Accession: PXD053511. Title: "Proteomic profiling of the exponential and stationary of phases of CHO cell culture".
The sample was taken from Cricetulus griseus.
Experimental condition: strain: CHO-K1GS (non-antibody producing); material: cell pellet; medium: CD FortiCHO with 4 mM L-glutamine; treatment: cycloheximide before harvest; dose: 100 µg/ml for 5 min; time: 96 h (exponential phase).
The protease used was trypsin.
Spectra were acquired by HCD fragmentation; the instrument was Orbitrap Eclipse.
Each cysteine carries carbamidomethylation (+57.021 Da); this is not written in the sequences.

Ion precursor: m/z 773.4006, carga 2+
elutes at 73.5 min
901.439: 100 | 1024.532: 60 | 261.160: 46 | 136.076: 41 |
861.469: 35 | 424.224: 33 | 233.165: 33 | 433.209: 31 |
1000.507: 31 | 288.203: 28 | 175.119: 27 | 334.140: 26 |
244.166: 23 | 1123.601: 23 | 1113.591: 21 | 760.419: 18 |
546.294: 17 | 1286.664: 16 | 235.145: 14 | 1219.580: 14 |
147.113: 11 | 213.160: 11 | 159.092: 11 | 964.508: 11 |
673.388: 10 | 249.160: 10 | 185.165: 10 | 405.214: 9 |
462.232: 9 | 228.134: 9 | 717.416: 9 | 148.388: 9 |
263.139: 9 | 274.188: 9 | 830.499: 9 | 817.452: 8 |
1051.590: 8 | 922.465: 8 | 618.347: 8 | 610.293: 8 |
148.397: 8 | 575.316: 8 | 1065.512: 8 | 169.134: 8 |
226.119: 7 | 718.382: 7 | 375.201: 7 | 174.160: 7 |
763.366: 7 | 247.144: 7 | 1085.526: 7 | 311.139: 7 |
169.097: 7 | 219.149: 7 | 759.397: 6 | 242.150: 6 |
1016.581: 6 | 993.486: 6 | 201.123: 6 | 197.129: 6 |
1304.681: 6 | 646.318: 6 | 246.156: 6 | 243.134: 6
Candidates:
  ADFVIVPSEGIENR | fairly confident, 90%
Formula: C68H108N18O23
Precursor error: +2.1 ppm
Cleavages seen: 5 of 13
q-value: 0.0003
Residues the ladder does not order: A1-F3, P7-N13
Annotated peaks:
901.439: 100 (y8) | 1024.532: 60 (none) | 261.160: 46 (none) | 136.076: 41 (none) |
861.469: 35 (none) | 424.224: 33 (none) | 233.165: 33 (none) | 433.209: 31 (b4) |
1000.507: 31 (y9) | 288.203: 28 (none) | 175.119: 27 (y1) | 334.140: 26 (b3) |
244.166: 23 (none) | 1123.601: 23 (none) | 1113.591: 21 (y10) | 760.419: 18 (none) |
546.294: 17 (b5) | 1286.664: 16 (none) | 235.145: 14 (none) | 1219.580: 14 (none) |
147.113: 11 (none) | 213.160: 11 (none) | 159.092: 11 (none) | 964.508: 11 (none) |
673.388: 10 (none) | 249.160: 10 (none) | 185.165: 10 (none) | 405.214: 9 (a4) |
462.232: 9 (none) | 228.134: 9 (none) | 717.416: 9 (none) | 148.388: 9 (none) |
263.139: 9 (none) | 274.188: 9 (none) | 830.499: 9 (none) | 817.452: 8 (none) |
1051.590: 8 (none) | 922.465: 8 (none) | 618.347: 8 (none) | 610.293: 8 (none) |
148.397: 8 (none) | 575.316: 8 (none) | 1065.512: 8 (none) | 169.134: 8 (none) |
226.119: 7 (none) | 718.382: 7 (none) | 375.201: 7 (none) | 174.160: 7 (none) |
763.366: 7 (none) | 247.144: 7 (none) | 1085.526: 7 (none) | 311.139: 7 (none) |
169.097: 7 (none) | 219.149: 7 (none) | 759.397: 6 (none) | 242.150: 6 (none) |
1016.581: 6 (none) | 993.486: 6 (none) | 201.123: 6 (none) | 197.129: 6 (none) |
1304.681: 6 (none) | 646.318: 6 (none) | 246.156: 6 (none) | 243.134: 6 (none)
Likely also present: LFYVYTSGTTGLPK (2+, m/z 773.91): y1 147.113, y2 244.166, b2 261.160, b3 424.224, y7 673.388, y8 760.419, y9 861.469, y10 1024.532, y11 1123.601, y12 1286.664